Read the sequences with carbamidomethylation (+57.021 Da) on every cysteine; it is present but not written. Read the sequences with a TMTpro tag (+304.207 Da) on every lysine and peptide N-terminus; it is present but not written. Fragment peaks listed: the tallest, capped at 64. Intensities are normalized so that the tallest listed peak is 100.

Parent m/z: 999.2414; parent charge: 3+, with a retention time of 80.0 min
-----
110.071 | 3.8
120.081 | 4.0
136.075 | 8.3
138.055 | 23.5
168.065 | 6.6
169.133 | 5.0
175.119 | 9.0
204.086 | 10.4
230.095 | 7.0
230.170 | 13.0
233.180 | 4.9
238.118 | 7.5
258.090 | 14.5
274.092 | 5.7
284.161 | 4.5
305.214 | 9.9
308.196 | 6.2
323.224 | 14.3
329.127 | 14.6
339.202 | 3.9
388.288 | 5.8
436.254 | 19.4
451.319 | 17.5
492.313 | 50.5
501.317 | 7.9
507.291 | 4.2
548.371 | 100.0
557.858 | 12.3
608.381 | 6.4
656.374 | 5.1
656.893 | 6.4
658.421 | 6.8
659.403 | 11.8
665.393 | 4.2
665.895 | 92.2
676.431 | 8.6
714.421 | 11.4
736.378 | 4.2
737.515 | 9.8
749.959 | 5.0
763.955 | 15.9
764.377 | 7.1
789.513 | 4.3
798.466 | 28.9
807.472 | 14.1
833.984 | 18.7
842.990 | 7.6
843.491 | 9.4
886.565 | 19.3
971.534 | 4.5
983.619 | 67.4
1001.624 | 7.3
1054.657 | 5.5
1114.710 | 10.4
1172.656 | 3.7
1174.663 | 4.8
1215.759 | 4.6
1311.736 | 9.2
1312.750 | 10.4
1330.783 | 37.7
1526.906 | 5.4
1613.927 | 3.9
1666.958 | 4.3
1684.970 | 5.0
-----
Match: KTYITDPVSAPCAPPLQPK, secure, 99%
Modified residues: only the fixed ones
Intensity explained: 83%
Bonds covered: 16 of 18
Protein: Lipoma-preferred partner (LPP, Q93052)
Residues: 353-371
Observed mass: 2994.702 Da
Marked peaks:
imm(Y) 136.075
internal PC-CO 230.095
internal PC 258.090
internal PVS 284.161
tag ion 305.214
internal PPL 308.196
internal APC 329.127
internal PLQ 339.202
internal PPLQ 436.254
y1 451.319
y6^2 492.313
b3^2 501.317
y2 548.371
b4^2 557.858
b5^2 608.381
y9^2 656.374
b6-H2O^2 656.893
y3-H2O 658.421
y3-NH3 659.403
b6^2 665.895
y3 676.431
b7^2 714.421
b1 737.515
b8^2 763.955
y4 789.513
b9-H2O^2 798.466
b9^2 807.472
b10-H2O^2 833.984
b10^2 842.990
b10^2 iso1 843.491
y5 886.565
b12^2 971.534
y6 983.619
b3 1001.624
y7 1054.657
b4 1114.710
b5 1215.759
y9 1311.736
y9 iso1 1312.750
b6 1330.783
b8 1526.906
b9 1613.927
b10-H2O 1666.958
b10 1684.970

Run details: The sample under study is from Homo sapiens. Enzyme used for proteolysis: trypsin. Which instrument and fragmentation? Orbitrap Exploris 480 and HCD.